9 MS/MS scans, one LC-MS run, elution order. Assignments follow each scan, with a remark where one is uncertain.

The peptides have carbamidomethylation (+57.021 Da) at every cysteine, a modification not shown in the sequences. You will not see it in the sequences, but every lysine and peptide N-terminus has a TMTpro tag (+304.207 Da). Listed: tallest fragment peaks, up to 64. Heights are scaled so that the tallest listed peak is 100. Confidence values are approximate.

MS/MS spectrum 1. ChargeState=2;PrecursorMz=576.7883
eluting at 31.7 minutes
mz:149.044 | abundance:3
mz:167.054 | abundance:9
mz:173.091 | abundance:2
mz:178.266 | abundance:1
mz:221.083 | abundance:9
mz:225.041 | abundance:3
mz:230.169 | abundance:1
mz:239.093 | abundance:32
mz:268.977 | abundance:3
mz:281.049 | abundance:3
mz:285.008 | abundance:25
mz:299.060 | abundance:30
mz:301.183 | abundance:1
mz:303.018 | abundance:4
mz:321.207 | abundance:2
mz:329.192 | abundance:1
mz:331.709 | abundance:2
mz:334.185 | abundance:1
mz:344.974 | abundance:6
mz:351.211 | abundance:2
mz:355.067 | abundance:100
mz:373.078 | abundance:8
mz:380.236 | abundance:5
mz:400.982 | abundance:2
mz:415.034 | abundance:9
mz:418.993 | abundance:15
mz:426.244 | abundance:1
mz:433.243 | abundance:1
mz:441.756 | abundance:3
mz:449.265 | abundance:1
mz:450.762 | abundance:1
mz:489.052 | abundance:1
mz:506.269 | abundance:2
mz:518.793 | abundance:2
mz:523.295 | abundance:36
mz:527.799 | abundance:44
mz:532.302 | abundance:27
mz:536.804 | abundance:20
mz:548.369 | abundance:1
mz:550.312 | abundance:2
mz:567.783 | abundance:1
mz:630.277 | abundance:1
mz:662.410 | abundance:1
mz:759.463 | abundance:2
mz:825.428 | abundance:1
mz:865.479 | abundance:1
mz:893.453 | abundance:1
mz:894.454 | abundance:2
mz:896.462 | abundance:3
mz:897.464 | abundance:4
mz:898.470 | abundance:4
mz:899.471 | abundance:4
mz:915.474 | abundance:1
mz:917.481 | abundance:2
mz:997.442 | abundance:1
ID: SGT[+79.9663]PPRPG
Assignment confidence: 95%
Next best: S[+79.9663]GTPPRPG, probability 5%
PTMs: phosphorylation on T3; Elemental formula: C40[13C]7H79N12[15N]2O17P; Precursor mass error: -3.5 ppm; Intensity explained: 27%; Cleavages seen: 5 of 7; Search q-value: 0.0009; Precursor neutral mass: 1151.562 Da; Cleavage: one end was not made by the enzyme
Peak labels (top candidate): [(173.091, "y2"), (329.192, "y3"), (351.211, "int. PPR"), (426.244, "y4"), (441.756, "b6-H3PO4++"), (449.265, "b2"), (506.269, "y5-NH3"), (523.295, "y5"), (527.799, "precursor-H3PO4++"), (532.302, "b3-H3PO4"), (567.783, "precursor-H2O++"), (630.277, "b3")]

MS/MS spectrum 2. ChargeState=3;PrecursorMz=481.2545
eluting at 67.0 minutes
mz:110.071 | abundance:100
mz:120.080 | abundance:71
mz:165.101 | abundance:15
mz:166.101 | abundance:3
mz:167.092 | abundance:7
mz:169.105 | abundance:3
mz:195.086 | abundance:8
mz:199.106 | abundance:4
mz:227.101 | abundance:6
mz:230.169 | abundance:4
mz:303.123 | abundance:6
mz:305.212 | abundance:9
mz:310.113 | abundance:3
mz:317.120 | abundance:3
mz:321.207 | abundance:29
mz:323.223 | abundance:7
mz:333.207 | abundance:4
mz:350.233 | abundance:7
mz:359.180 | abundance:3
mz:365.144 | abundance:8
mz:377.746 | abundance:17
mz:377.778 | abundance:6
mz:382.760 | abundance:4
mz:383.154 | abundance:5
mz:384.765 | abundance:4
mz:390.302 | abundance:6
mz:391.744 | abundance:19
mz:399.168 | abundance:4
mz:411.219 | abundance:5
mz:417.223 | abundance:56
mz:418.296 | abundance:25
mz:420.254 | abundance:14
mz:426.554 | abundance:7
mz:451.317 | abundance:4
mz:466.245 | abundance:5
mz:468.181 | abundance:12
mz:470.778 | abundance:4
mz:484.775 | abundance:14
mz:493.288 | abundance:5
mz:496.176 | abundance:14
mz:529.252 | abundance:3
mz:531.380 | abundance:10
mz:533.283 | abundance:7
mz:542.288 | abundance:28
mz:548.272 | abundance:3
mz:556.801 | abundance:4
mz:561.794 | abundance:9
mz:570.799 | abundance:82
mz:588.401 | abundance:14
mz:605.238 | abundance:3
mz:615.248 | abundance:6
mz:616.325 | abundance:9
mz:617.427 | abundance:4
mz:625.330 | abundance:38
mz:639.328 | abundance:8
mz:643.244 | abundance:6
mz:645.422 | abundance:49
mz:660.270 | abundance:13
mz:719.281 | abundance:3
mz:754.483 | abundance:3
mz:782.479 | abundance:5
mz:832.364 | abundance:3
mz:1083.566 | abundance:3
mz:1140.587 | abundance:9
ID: unassigned
Precursor neutral mass: 1440.742 Da

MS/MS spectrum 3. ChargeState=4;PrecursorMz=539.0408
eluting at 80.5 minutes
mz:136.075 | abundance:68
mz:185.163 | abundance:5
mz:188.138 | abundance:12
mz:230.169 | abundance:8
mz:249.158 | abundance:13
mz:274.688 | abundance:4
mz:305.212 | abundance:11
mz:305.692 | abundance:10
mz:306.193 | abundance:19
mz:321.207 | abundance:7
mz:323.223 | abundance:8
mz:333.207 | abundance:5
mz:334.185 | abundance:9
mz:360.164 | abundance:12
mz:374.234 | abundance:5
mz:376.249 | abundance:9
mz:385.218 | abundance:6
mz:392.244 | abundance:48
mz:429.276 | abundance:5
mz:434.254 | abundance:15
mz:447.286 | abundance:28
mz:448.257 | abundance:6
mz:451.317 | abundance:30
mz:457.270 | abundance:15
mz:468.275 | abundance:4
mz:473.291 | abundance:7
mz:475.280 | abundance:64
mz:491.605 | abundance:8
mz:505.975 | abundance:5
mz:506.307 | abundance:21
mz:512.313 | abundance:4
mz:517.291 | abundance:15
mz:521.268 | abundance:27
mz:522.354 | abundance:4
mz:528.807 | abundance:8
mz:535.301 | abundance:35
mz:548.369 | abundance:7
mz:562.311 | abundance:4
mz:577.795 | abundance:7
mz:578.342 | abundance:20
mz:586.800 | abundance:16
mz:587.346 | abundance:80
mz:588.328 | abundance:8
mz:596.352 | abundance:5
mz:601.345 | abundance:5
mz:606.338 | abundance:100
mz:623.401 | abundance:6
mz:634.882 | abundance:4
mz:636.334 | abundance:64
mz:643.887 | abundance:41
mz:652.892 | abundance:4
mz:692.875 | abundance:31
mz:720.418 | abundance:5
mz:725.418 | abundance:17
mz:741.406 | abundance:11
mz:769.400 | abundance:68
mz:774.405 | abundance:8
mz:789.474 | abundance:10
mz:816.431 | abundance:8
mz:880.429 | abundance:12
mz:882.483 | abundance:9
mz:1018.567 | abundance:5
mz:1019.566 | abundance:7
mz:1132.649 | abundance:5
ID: ETAYIVERPS[+79.9663]TAK
Assignment confidence: 95%
Next best: none
PTMs: phosphorylation on S10; Elemental formula: C80[13C]14H156N19[15N]4O31P; Precursor mass error: -4.0 ppm; Intensity explained: 61%; Cleavages seen: 9 of 12; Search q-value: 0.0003; Precursor neutral mass: 2152.134 Da
Peak labels: [(136.075, "Y immonium"), (305.212, "tag ion"), (385.218, "int. VER"), (434.254, "b1"), (451.317, "y1"), (473.291, "y6-H3PO4++"), (517.291, "b2-H2O"), (522.354, "y2"), (535.301, "b2"), (577.795, "y7-H2O++"), (578.342, "a3"), (586.800, "y7++"), (587.346, "y8-H3PO4++"), (588.328, "b3-H2O"), (606.338, "b3"), (623.401, "y3"), (636.334, "y8++"), (643.887, "y9-H3PO4++"), (692.875, "y9++"), (725.418, "y10-H3PO4++"), (741.406, "a4"), (769.400, "b4"), (774.405, "y10++"), (789.474, "y5-H3PO4"), (882.483, "b5")]

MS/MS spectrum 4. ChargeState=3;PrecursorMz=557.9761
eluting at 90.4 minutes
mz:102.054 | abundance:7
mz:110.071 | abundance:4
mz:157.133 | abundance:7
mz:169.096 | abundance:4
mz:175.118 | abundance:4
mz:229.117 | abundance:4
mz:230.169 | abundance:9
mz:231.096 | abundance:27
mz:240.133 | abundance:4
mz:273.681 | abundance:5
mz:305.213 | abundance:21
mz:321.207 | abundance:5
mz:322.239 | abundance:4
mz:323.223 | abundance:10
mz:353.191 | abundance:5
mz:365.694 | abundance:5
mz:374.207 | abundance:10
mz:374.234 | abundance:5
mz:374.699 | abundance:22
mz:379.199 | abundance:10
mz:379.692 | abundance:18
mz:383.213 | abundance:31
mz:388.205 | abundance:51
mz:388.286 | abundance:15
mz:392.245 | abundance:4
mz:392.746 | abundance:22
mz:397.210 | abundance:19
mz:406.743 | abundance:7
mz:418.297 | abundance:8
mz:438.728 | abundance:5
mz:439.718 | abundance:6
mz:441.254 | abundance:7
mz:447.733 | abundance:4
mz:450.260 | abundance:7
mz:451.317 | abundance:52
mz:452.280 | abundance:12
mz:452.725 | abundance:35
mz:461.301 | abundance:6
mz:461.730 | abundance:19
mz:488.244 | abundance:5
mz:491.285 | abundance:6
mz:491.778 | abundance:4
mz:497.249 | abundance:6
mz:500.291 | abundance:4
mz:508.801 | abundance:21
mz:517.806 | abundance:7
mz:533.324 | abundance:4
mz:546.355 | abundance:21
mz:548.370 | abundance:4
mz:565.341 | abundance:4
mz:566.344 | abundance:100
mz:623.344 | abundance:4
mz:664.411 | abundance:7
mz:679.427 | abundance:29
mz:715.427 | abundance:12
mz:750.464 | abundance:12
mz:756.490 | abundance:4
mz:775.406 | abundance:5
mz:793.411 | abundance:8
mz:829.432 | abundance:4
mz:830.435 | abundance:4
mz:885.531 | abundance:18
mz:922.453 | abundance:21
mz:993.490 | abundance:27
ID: FNGS[-18.0106]TEALDK
Assignment confidence: 50%
Next best: FNGST[-18.0106]EALDK, probability 40%
Precursor neutral mass: 1670.906 Da
Peak labels (top candidate): [(102.054, "E immonium"), (305.213, "tag ion"), (451.317, "y1"), (452.280, "b1"), (566.344, "y2"), (623.344, "b3"), (679.427, "y3"), (750.464, "y4"), (775.406, "b5-H2O"), (793.411, "b5"), (922.453, "b6"), (993.490, "b7")]

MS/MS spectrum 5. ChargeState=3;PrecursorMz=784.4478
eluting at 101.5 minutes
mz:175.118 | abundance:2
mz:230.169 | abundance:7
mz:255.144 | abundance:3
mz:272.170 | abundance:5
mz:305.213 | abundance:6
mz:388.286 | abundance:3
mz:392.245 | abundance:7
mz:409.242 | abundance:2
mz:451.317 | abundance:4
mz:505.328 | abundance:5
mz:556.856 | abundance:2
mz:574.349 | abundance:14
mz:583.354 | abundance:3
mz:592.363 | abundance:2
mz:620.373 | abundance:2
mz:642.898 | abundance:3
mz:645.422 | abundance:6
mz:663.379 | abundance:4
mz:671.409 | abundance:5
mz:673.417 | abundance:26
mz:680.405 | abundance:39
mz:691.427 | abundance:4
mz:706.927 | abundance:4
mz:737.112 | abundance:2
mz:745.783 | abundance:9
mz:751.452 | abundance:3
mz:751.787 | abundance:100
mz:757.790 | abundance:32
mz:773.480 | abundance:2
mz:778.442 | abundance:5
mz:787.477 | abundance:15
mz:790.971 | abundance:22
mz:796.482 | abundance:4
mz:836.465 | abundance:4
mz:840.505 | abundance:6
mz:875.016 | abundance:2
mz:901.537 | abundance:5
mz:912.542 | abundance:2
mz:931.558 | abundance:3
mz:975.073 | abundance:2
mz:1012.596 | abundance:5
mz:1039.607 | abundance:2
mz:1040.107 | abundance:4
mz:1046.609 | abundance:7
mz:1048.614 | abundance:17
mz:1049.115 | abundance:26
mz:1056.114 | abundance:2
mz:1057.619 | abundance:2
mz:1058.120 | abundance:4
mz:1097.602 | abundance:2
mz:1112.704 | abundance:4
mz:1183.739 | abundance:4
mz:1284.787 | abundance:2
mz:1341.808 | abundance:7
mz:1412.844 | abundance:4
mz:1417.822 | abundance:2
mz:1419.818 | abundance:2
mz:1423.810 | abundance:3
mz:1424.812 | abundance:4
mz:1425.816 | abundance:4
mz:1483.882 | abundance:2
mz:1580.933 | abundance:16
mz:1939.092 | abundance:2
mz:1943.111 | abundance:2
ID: SLS[+79.9663]VPAAGTAKPPTLPR
Assignment confidence: 99%
Next best: none
PTMs: phosphorylation on S3; Elemental formula: C90[13C]14H178N23[15N]4O31P; Precursor mass error: -2.3 ppm; Intensity explained: 65%; Cleavages seen: 14 of 16; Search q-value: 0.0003; Precursor neutral mass: 2350.322 Da
Peak labels: [(175.118, "y1"), (255.144, "y2-NH3"), (272.170, "y2"), (305.213, "tag ion"), (392.245, "b1"), (409.242, "int. PPTL"), (505.328, "b2"), (556.856, "y7++"), (574.349, "b3-H3PO4"), (583.354, "y5"), (642.898, "y9++"), (663.379, "y6-NH3"), (671.409, "y10++"), (673.417, "b4-H3PO4"), (680.405, "y6"), (706.927, "y11++"), (751.787, "precursor-H3PO4+++"), (778.442, "precursor-H2O+++"), (787.477, "b11-H3PO4++"), (790.971, "y13++"), (836.465, "b11++"), (840.505, "y14++"), (875.016, "y15-H3PO4++"), (912.542, "b7-H3PO4"), (931.558, "y16-H3PO4++"), (1112.704, "y7"), (1183.739, "y8"), (1284.787, "y9"), (1341.808, "y10"), (1412.844, "y11"), (1483.882, "y12"), (1580.933, "y13")]

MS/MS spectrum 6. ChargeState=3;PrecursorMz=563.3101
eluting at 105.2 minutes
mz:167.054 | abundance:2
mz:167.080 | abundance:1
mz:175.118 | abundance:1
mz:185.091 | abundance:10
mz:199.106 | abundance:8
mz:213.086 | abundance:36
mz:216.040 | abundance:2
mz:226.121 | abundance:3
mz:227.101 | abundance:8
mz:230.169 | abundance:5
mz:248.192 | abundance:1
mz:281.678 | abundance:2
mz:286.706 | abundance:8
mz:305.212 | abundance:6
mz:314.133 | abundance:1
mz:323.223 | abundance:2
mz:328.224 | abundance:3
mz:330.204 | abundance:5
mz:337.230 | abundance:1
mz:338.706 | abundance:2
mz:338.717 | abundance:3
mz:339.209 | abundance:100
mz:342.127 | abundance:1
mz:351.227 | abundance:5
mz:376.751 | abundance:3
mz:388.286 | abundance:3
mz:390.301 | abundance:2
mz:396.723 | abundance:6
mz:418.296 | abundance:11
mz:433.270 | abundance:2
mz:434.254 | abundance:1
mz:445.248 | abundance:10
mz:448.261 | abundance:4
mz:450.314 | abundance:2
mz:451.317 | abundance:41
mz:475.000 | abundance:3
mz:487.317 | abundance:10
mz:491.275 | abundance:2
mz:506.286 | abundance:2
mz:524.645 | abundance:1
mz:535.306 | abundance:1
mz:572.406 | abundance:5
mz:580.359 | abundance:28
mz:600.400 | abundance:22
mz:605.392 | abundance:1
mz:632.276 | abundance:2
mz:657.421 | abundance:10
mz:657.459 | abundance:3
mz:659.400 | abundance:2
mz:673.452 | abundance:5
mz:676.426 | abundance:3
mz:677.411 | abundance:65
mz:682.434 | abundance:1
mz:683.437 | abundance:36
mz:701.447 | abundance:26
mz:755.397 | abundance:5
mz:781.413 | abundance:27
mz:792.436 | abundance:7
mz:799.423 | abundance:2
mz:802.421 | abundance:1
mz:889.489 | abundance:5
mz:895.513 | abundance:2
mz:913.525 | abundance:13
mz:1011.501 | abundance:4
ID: LS[+79.9663]LTPDPEK
Assignment confidence: 98%
Next best: none
PTMs: phosphorylation on S2; Elemental formula: C60[13C]14H125N12[15N]4O25P; Precursor mass error: -0.3 ppm; Intensity explained: 77%; Cleavages seen: 6 of 8; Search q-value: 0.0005; Precursor neutral mass: 1686.908 Da
Peak labels: [(185.091, "int. PD-CO"), (199.106, "int. TP"), (213.086, "int. PD"), (227.101, "int. PE"), (281.678, "y2-H2O++"), (305.212, "tag ion"), (314.133, "int. TPD"), (330.204, "y3-H2O++"), (339.209, "y3++"), (342.127, "int. DPE"), (390.301, "a1"), (396.723, "y4++"), (418.296, "b1"), (445.248, "y5++"), (451.317, "y1"), (487.317, "b2-H3PO4"), (580.359, "y2"), (600.400, "b3-H3PO4"), (659.400, "y3-H2O"), (677.411, "y3"), (701.447, "b4-H3PO4"), (781.413, "b4-H2O"), (792.436, "y4"), (799.423, "b4"), (889.489, "y5"), (913.525, "b6-H3PO4"), (1011.501, "b6")]

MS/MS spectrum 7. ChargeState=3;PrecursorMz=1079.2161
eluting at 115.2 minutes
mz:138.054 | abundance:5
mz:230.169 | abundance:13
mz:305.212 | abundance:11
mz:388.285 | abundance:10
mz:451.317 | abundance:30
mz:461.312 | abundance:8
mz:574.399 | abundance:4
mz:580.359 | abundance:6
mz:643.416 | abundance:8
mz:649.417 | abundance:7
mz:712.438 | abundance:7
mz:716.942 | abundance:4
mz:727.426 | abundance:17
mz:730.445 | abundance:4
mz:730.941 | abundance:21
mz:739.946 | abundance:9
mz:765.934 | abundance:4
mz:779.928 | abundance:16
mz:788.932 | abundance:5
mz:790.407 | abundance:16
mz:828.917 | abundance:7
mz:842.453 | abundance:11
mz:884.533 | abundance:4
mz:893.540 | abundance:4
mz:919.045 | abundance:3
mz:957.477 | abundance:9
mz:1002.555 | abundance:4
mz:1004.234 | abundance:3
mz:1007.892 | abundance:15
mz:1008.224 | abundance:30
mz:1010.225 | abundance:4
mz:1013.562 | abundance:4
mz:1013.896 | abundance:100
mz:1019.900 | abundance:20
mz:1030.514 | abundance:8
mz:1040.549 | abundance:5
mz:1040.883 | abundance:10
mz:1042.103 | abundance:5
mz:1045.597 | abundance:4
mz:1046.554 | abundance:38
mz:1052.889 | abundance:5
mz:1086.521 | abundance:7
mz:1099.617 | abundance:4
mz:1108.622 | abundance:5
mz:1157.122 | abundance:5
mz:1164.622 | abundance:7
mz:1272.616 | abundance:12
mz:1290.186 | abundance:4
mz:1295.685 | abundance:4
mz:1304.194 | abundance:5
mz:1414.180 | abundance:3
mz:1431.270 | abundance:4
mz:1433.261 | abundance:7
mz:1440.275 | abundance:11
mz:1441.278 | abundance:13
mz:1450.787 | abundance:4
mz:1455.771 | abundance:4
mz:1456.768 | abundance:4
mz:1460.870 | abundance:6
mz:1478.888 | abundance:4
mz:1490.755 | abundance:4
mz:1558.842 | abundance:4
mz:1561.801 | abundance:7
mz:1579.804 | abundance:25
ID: RLS[+79.9663]SAS[+79.9663]TGKPPLSVEDDFEK
Assignment confidence: 30%
Next best: RLS[+79.9663]S[+79.9663]ASTGKPPLSVEDDFEK, probability 15%; RLS[+79.9663]SAST[+79.9663]GKPPLSVEDDFEK, probability 15%; RLSS[+79.9663]AS[+79.9663]TGKPPLSVEDDFEK, probability 15%
Precursor neutral mass: 3234.626 Da
Peak labels (top candidate): [(305.212, "tag ion"), (451.317, "y1"), (461.312, "b1"), (574.399, "b2"), (580.359, "y2"), (643.416, "b3-H3PO4"), (727.426, "y3"), (730.445, "b4-H3PO4"), (779.928, "b9-H3PO4++"), (790.407, "y11++"), (828.917, "b9++"), (842.453, "y4"), (957.477, "y5"), (1046.554, "precursor-H3PO4+++"), (1086.521, "y6"), (1272.616, "y8"), (1558.842, "b9-H3PO4"), (1561.801, "y11-H2O"), (1579.804, "y11")]

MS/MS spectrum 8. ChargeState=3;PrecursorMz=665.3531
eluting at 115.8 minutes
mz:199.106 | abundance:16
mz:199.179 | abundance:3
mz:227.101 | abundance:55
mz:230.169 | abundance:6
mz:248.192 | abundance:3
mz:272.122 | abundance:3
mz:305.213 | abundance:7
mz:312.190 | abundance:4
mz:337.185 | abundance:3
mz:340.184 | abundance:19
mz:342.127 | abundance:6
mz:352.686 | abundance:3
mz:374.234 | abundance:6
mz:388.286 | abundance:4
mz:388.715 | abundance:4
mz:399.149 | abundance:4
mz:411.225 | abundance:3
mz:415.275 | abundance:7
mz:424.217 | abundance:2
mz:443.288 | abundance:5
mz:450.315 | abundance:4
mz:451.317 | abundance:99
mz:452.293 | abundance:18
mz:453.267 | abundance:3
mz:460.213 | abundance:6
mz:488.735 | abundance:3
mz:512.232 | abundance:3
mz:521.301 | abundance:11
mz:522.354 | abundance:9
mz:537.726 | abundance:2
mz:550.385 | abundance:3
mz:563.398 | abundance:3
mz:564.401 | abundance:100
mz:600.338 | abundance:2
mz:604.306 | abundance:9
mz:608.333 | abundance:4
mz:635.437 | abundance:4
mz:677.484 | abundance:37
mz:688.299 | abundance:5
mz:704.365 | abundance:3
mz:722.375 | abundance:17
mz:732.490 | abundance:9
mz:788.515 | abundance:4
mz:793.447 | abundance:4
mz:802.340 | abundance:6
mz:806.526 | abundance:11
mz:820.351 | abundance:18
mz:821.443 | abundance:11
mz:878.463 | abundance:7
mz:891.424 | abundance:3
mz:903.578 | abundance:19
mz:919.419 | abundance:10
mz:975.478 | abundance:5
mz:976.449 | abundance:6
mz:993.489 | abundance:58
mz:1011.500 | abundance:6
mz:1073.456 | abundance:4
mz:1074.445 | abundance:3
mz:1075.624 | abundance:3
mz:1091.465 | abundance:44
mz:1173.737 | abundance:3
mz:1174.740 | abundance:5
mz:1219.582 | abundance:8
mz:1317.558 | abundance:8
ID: S[+79.9663]FSNVGDPEIIK
Assignment confidence: 98%
Next best: none
PTMs: phosphorylation on S1; Elemental formula: C74[13C]14H143N16[15N]4O29P; Precursor mass error: -2.2 ppm; Intensity explained: 83%; Cleavages seen: 8 of 11; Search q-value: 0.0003; Precursor neutral mass: 1993.037 Da
Peak labels: [(199.106, "int. PE-CO"), (227.101, "int. PE"), (272.122, "int. VGD"), (305.213, "tag ion"), (340.184, "int. PEI"), (342.127, "int. DPE"), (399.149, "int. GDPE"), (443.288, "y5-H2O++"), (451.317, "y1"), (452.293, "y5++"), (453.267, "int. PEII"), (521.301, "b2-H3PO4"), (564.401, "y2"), (608.333, "b3-H3PO4"), (677.484, "y3"), (688.299, "b3-H2O"), (722.375, "b4-H3PO4"), (788.515, "y4-H2O"), (802.340, "b4-H2O"), (806.526, "y4"), (820.351, "b4"), (821.443, "b5-H3PO4"), (878.463, "b6-H3PO4"), (891.424, "a5"), (903.578, "y5"), (919.419, "b5"), (976.449, "b6"), (993.489, "b7-H3PO4"), (1073.456, "b7-H2O"), (1074.445, "b7-NH3"), (1075.624, "y7"), (1091.465, "b7"), (1219.582, "b9-H3PO4"), (1317.558, "b9")]

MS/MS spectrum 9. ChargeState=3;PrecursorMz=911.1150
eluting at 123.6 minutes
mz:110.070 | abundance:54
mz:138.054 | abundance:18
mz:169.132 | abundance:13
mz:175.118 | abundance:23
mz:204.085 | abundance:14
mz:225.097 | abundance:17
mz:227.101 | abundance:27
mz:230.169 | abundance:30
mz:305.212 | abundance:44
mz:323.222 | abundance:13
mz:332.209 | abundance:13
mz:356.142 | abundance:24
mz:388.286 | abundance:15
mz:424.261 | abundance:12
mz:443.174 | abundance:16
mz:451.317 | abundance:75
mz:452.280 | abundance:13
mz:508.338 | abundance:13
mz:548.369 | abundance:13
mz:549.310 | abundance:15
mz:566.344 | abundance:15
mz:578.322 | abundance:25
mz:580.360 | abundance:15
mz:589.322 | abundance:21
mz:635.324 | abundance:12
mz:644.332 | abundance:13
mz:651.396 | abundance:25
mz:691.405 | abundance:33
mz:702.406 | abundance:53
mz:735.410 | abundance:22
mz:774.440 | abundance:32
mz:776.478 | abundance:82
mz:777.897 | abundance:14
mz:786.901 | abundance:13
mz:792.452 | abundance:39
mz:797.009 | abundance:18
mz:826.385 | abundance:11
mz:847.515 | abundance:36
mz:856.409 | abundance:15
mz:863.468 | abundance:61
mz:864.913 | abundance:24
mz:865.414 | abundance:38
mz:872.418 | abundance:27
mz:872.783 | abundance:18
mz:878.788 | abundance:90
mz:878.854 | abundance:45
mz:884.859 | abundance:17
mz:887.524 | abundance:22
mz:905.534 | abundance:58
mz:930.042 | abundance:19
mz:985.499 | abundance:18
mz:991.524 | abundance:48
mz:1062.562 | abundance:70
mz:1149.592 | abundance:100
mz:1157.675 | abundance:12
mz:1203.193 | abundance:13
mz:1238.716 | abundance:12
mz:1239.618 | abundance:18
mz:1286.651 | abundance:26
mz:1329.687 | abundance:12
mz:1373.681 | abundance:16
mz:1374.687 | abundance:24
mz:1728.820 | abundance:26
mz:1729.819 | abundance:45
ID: FGS[+79.9663]LTLPEESHSAQGASVVFQR
Assignment confidence: 95%
Next best: none
PTMs: phosphorylation on S3; Elemental formula: C111[13C]7H185N30[15N]2O40P; Precursor mass error: -3.9 ppm; Intensity explained: 52%; Cleavages seen: 11 of 21; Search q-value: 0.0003; Precursor neutral mass: 2730.323 Da
Peak labels: [(110.070, "H immonium"), (175.118, "y1"), (225.097, "int. SH"), (227.101, "int. PE"), (305.212, "tag ion"), (356.142, "int. PEE"), (443.174, "int. PEES"), (452.280, "b1"), (549.310, "y4"), (578.322, "b3-H3PO4"), (691.405, "b4-H3PO4"), (735.410, "y6"), (792.452, "b5-H3PO4"), (826.385, "b12-H2O++"), (863.468, "y8"), (864.913, "y16++"), (865.414, "y16++ M+1"), (872.418, "b5-H2O"), (905.534, "b6-H3PO4"), (985.499, "b6-H2O"), (991.524, "y9"), (1062.562, "y10"), (1149.592, "y11"), (1286.651, "y12"), (1373.681, "y13"), (1374.687, "y13 M+1"), (1728.820, "y16"), (1729.819, "y16 M+1")]

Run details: Phosphoproteomics runs (pSer/pThr/pTyr) of TMT-labelled multiplexed samples, acquired in several TMT batches, each fractionated before LC-MS. Digestion of the proteins employed trypsin. Peptides were fragmented with HCD.